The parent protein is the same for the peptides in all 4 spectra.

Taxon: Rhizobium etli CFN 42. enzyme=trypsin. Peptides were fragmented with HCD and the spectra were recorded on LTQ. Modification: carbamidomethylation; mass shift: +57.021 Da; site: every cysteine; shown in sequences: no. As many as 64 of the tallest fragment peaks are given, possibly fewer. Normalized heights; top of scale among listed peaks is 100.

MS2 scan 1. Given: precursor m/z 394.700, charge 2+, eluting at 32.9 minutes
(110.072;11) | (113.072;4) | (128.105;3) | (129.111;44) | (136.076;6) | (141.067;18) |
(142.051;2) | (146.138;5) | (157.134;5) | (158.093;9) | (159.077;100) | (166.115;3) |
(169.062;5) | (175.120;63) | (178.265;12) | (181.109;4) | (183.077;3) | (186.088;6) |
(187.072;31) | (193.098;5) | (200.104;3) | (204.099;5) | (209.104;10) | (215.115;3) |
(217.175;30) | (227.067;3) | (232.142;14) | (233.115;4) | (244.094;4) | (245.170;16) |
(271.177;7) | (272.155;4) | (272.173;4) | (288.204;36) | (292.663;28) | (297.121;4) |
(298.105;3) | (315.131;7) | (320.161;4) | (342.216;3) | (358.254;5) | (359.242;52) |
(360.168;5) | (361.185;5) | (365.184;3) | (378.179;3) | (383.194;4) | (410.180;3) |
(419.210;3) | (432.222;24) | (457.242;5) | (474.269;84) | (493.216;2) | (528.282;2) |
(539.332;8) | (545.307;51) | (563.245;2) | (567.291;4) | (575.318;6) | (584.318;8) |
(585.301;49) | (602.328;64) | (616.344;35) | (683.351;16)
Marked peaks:
175.120 → y1
288.204 → y2
359.242 → y3
474.269 → y4
602.328 → y5
187.072 → b2
315.131 → b3
158.093 → y1-NH3
271.177 → y2-NH3
342.216 → y3-NH3
457.242 → y4-NH3
584.318 → y5-H2O
585.301 → y5-NH3
292.663 → y5-H2O²⁺
169.062 → b2-H2O
297.121 → b3-H2O
298.105 → b3-NH3
159.077 → a2
200.104 → AQ internal
244.094 → QD internal
Interpretation: DAQDAIR
Probability correct: 99%

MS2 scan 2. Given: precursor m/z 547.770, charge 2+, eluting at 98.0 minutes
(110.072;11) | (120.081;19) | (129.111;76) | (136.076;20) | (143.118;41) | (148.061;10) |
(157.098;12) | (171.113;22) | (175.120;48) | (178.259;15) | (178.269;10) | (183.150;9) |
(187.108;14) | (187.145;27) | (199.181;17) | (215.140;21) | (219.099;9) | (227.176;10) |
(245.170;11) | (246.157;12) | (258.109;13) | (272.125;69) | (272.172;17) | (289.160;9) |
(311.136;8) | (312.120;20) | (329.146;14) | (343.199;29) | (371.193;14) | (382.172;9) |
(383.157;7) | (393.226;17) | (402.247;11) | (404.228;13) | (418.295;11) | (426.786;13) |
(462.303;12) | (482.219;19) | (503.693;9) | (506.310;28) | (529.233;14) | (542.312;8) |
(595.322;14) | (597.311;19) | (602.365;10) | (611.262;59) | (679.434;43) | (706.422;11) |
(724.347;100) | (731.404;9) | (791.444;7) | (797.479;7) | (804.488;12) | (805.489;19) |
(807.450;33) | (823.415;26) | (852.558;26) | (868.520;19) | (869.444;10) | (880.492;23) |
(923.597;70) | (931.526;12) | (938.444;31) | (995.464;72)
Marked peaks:
175.120 → y1
482.219 → y3
611.262 → y4
724.347 → y5
823.415 → y6
938.444 → y7
995.464 → y8
157.098 → b2
272.125 → b3
371.193 → b4
343.199 → a4
120.081 → imm F
Interpretation: VGDVIECFR
Probability correct: 99%

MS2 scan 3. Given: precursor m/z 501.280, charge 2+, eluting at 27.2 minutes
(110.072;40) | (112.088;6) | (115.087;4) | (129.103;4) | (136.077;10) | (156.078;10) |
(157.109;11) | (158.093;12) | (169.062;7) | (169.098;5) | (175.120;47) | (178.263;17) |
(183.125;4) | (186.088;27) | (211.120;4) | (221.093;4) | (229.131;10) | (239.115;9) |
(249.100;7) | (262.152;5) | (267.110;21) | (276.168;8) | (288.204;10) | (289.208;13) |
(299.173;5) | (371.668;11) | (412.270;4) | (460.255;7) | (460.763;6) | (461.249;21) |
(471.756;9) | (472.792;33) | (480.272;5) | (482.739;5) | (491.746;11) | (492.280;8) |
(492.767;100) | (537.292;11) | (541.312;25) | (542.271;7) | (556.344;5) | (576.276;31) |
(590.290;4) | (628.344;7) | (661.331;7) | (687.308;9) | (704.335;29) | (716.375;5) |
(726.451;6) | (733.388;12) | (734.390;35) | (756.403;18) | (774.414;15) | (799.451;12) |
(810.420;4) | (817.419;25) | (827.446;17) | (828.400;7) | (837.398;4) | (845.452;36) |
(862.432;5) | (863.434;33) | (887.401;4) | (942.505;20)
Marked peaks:
175.120 → y1
461.249 → y4
590.290 → y5
661.331 → y6
774.414 → y7
845.452 → y8
412.270 → b4
541.312 → b5
628.344 → b6
756.403 → b7
827.446 → b8
157.109 → y1-H2O
158.093 → y1-NH3
229.131 → y2-NH3
211.120 → b2-NH3
262.152 → b5-H2O²⁺
810.420 → b8-NH3
799.451 → a8
492.280 → parent-H2O²⁺
492.767 → parent-NH3²⁺
112.088 → imm R-NH3
Interpretation: RALAESQAR
Probability correct: 99%
Likely co-fragmented peptide: GQIQGQESR [z=2] - b2 186.088, b3 299.173, y5 576.276, y6 704.335, y7 817.419

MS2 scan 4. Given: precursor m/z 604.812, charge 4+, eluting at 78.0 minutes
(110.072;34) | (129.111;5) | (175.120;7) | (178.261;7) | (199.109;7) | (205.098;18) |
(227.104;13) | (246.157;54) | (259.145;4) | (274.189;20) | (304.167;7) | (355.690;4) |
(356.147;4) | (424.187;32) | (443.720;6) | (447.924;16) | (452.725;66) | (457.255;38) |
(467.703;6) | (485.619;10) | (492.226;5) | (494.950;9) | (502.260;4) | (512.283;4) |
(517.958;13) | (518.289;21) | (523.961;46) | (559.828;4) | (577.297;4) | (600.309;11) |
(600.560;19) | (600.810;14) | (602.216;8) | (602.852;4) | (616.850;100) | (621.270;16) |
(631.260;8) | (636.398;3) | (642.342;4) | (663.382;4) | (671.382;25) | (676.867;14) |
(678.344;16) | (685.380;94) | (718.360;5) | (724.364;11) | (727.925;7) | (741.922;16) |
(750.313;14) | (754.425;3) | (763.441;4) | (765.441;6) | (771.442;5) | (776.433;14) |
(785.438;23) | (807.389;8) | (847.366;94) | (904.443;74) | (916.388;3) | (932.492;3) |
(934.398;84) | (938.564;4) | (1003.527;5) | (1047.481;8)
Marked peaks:
175.120 → y1
246.157 → y2
492.226 → y4
621.270 → y5
750.313 → y6
847.366 → y7
424.187 → y7²⁺
934.398 → y8
467.703 → y8²⁺
1047.481 → y9
355.690 → b6²⁺
559.828 → b10²⁺
616.850 → b11²⁺
685.380 → b12²⁺
457.255 → b12³⁺
741.922 → b13²⁺
494.950 → b13³⁺
785.438 → b14²⁺
523.961 → b14³⁺
642.342 → b17³⁺
724.364 → b19³⁺
916.388 → y8-H2O
676.867 → b12-NH3²⁺
776.433 → b14-H2O²⁺
600.309 → parent-H2O⁴⁺
600.560 → parent-NH3⁴⁺
199.109 → PE-CO internal
227.104 → PE internal
356.147 → PEE internal
602.216 → PEEMD internal
110.072 → imm H
600.810 → parent-NH3⁴⁺ M+1
Interpretation: ANDRPRPVVLNHLSPEEMDAR
Probability correct: 99%

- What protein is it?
  Translation initiation factor IF-2 (infB, Q2KDZ5).

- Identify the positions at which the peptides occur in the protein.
  ANDRPRPVVLNHLSPEEMDAR (112-132), RALAESQAR (134-142), DAQDAIR (143-149), VGDVIECFR (900-908).

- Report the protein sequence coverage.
  The protein has 916 residues and they cover 46 of them (5%).